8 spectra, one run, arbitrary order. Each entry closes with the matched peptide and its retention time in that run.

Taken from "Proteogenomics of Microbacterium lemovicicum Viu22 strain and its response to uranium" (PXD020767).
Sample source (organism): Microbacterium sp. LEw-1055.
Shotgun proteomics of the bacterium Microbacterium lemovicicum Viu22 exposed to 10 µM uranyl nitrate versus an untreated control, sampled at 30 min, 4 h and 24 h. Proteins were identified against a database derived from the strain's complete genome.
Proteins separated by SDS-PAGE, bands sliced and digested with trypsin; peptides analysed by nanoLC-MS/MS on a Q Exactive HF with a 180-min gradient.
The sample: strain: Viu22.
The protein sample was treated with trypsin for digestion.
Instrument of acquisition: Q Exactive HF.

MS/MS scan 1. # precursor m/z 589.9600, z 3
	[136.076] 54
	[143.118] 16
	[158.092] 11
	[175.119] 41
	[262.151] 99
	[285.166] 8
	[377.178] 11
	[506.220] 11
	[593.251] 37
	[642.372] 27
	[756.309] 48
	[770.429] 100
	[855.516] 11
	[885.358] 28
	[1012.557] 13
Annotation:
175.119 → y1 +R
262.151 → y2 +S
377.178 → y3 +D
506.220 → y4 +E
593.251 → y5 +S
756.309 → y6 +Y
885.358 → y7 +E
285.166 → b2 +RQ
642.372 → b5 +PLF
770.429 → b7 +AG
1012.557 → b9 +IE
158.092 → y1-NH3
136.076 → imm Y
Best match: RQPLFAGIEYSEDSR (confidence 0.99)
Elution time: 67.2 minutes

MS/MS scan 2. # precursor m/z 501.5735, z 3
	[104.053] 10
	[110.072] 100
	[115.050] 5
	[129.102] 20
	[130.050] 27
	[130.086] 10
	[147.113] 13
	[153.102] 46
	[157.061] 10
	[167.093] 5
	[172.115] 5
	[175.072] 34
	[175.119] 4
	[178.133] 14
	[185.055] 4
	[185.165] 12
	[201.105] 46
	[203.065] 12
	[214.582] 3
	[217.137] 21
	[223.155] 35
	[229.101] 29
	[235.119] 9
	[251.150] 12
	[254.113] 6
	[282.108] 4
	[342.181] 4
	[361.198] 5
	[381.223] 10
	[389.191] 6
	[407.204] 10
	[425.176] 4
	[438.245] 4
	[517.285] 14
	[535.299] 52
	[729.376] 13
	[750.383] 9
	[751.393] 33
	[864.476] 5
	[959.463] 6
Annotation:
147.113 → y1 +K
381.223 → y3 +PH
438.245 → y4 +G
535.299 → y5 +P
729.376 → y7 +GH
959.463 → y9 +TE
203.065 → b2 +DS
129.102 → y1-H2O
130.086 → y1-NH3
185.055 → b2-H2O
282.108 → b3-H2O
175.072 → a2
201.105 → PM-CO internal
229.101 → PM internal
235.119 → HP internal
342.181 → PML internal
389.191 → HPGP internal
425.176 → TEGH internal
104.053 → imm M
110.072 → imm H
Best match: DSPMLTEGHPGPHK (confidence 0.99)
Elution time: 27.0 minutes

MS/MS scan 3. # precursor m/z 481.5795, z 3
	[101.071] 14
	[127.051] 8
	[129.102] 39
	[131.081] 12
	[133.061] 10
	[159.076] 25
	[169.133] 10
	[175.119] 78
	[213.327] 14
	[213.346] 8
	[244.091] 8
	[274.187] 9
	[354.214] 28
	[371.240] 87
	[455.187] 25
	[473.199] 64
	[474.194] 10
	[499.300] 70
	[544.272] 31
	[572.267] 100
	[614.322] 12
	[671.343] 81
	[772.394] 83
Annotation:
175.119 → y1 +R
274.187 → y2 +V
371.240 → y3 +P
499.300 → y4 +Q
614.322 → y5 +D
473.199 → b5
572.267 → b6 +V
671.343 → b7 +V
354.214 → y3-NH3
455.187 → b5-H2O
544.272 → a6
131.081 → TG-CO internal
159.076 → TG internal
244.091 → DQ internal
101.071 → imm Q
Best match: KGDGDVVTGDQPVR (confidence 0.99)
Elution time: 26.0 minutes

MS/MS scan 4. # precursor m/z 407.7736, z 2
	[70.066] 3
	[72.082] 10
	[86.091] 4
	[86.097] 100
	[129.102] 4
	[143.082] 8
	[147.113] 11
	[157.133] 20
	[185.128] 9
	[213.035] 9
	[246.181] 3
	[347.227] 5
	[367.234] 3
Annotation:
147.113 → y1 +K
246.181 → y2 +V
347.227 → y3 +T
185.128 → b2 +LA
129.102 → y1-H2O
157.133 → a2
72.082 → imm V
86.097 → imm L/I
Best match: LAGLITVK (confidence 0.98)
Elution time: 60.0 minutes

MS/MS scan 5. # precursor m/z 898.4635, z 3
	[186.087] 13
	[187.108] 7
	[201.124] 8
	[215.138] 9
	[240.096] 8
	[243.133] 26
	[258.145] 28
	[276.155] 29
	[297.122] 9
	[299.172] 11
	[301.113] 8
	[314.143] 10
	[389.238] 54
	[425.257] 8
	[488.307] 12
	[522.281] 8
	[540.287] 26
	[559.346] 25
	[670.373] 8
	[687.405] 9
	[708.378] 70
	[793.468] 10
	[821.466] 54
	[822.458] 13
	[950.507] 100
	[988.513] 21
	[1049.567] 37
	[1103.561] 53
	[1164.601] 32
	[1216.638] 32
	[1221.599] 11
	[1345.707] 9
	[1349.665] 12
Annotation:
276.155 → y2 +EK
389.238 → y3 +L
488.307 → y4 +V
559.346 → y5 +A
687.405 → y6 +Q
988.513 → y9 +SDV
1103.561 → y10 +D
1216.638 → y11 +I
540.287 → b6
708.378 → b8 +PA
821.466 → b9 +L
950.507 → b10 +E
1049.567 → b11 +V
1164.601 → b12 +D
1221.599 → b13 +G
1349.665 → b14 +Q
258.145 → y2-H2O
670.373 → y6-NH3
522.281 → b6-H2O
793.468 → a9
186.087 → GQ internal
215.138 → LE-CO internal
243.133 → LE internal
299.172 → VQA internal
301.113 → DGQ internal
314.143 → GQQ internal
Best match: RPAGASPALEVDGQQIDSDVQAVLEK (confidence 0.99)
Elution time: 99.3 minutes

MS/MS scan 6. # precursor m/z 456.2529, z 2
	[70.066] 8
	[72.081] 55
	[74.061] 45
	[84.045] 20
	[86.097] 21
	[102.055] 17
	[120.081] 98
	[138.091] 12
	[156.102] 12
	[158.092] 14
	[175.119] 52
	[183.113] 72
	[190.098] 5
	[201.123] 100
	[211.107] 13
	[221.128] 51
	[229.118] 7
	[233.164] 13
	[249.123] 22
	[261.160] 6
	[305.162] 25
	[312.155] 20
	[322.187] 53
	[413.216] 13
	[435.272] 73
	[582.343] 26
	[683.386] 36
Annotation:
175.119 → y1 +R
322.187 → y2 +F
435.272 → y3 +L
582.343 → y4 +F
683.386 → y5 +T
229.118 → b2 +EV
158.092 → y1-NH3
305.162 → y2-NH3
211.107 → b2-H2O
312.155 → b3-H2O
102.055 → a1
201.123 → a2
221.128 → TF-CO internal
233.164 → FL-CO internal
249.123 → TF internal
261.160 → FL internal
72.081 → imm V
74.061 → imm T
84.045 → imm E-H2O
86.097 → imm L/I
120.081 → imm F
Best match: EVTFLFR (confidence 0.99)
Elution time: 84.0 minutes

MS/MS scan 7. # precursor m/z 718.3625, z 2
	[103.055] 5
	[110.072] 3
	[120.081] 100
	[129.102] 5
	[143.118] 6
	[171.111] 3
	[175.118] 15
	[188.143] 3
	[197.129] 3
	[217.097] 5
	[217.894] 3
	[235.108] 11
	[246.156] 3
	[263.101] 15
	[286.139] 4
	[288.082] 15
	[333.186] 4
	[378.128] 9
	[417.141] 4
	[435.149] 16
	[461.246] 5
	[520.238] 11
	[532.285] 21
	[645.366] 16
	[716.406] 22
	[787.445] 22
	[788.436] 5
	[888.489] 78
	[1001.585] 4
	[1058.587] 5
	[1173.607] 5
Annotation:
175.118 → y1 +R
246.156 → y2 +A
333.186 → y3 +S
461.246 → y4 +Q
532.285 → y5 +A
645.366 → y6 +L
716.406 → y7 +A
787.445 → y8 +A
888.489 → y9 +T
1001.585 → y10 +I
1058.587 → y11 +G
1173.607 → y12 +D
263.101 → b2 +FD
378.128 → b3 +D
435.149 → b4 +G
417.141 → b4-H2O
235.108 → a2
143.118 → GI-CO internal
171.111 → GI internal
286.139 → DGI internal
288.082 → DDG internal
120.081 → imm F
Best match: FDDGITAALAQSAR (confidence 0.99)
Elution time: 80.8 minutes

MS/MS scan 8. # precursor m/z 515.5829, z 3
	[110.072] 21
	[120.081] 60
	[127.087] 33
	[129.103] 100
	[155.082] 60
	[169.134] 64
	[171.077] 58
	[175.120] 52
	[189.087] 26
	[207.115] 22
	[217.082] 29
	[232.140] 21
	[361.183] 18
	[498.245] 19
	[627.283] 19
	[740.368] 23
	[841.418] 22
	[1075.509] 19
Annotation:
175.120 → y1 +R
232.140 → y2 +G
361.183 → y3 +E
498.245 → y4 +H
627.283 → y5 +E
740.368 → y6 +L
841.418 → y7 +T
1075.509 → y9 +SF
217.082 → b2 +TD
189.087 → a2
127.087 → GP-CO internal
155.082 → GP internal
110.072 → imm H
120.081 → imm F
Best match: TDGPVSFTLEHEGR (confidence 0.99)
Elution time: 58.4 minutes